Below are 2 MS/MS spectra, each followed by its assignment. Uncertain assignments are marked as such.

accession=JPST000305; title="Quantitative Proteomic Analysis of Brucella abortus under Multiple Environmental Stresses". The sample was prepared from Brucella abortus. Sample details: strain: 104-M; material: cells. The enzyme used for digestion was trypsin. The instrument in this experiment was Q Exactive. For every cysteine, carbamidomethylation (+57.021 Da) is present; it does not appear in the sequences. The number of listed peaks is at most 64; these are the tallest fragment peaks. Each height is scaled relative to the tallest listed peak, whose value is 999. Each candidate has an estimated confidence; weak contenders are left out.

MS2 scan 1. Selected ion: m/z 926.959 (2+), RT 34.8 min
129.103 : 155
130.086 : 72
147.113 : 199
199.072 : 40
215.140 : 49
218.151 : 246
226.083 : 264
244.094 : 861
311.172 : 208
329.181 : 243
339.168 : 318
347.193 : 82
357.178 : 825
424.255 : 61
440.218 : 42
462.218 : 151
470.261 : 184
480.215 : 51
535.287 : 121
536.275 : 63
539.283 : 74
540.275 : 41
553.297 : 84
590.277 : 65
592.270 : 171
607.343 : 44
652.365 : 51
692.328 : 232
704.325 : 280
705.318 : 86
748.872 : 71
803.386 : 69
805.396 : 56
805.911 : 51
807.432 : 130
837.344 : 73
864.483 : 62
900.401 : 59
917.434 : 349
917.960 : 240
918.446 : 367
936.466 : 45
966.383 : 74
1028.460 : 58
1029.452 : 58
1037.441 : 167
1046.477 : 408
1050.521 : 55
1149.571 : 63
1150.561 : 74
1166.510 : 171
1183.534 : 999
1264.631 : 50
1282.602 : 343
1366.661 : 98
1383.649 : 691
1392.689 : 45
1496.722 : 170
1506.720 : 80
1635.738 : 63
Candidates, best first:
#1 ENLITVHENVNQDEAK 99%
Bonds covered: 14 of 15
Measured neutral mass: 1851.903 Da
Peak annotations:
* 147.113 = y1
* 218.151 = y2
* 347.193 = y3
* 462.218 = y4
* 590.277 = y5
* 704.325 = y6
* 803.386 = y7
* 917.434 = y8
* 1046.477 = y9
* 1183.534 = y10
* 592.270 = y10²⁺
* 1282.602 = y11
* 1383.649 = y12
* 692.328 = y12²⁺
* 1496.722 = y13
* 748.872 = y13²⁺
* 244.094 = b2
* 357.178 = b3
* 470.261 = b4
* 807.432 = b7
* 936.466 = b8
* 1050.521 = b9
* 1149.571 = b10
* 1506.720 = b13
* 1635.738 = b14
* 129.103 = y1-H2O
* 130.086 = y1-NH3
* 900.401 = y8-NH3
* 1028.460 = y9-H2O
* 1029.452 = y9-NH3
* 1166.510 = y10-NH3
* 226.083 = b2-H2O
* 339.168 = b3-H2O
* 553.297 = b5-H2O
* 652.365 = b6-H2O
* 329.181 = a3
* 917.960 = prec-H2O²⁺
* 918.446 = prec-NH3²⁺
* 215.140 = internal IT

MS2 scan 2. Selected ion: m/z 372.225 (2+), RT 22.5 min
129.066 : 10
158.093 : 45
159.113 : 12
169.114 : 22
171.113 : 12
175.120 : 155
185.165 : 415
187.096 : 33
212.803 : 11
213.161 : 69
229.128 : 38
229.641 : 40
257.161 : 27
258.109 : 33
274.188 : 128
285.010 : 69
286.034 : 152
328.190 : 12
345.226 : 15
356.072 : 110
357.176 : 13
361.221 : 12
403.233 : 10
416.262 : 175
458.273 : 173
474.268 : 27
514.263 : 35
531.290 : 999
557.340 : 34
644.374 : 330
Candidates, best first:
#1 VLGAEVR 70%
#2 VLDAVAR 20%
Different peptides fit this precursor.
Measured neutral mass: 742.435 Da
Peak annotations under the best match:
* 175.120 = y1
* 274.188 = y2
* 403.233 = y3
* 474.268 = y4
* 531.290 = y5
* 644.374 = y6
* 213.161 = b2
* 158.093 = y1-NH3
* 257.161 = y2-NH3
* 514.263 = y5-NH3
* 185.165 = a2
* 129.066 = internal GA
* 171.113 = internal LG
* 258.109 = internal GAE
* 357.176 = internal GAEV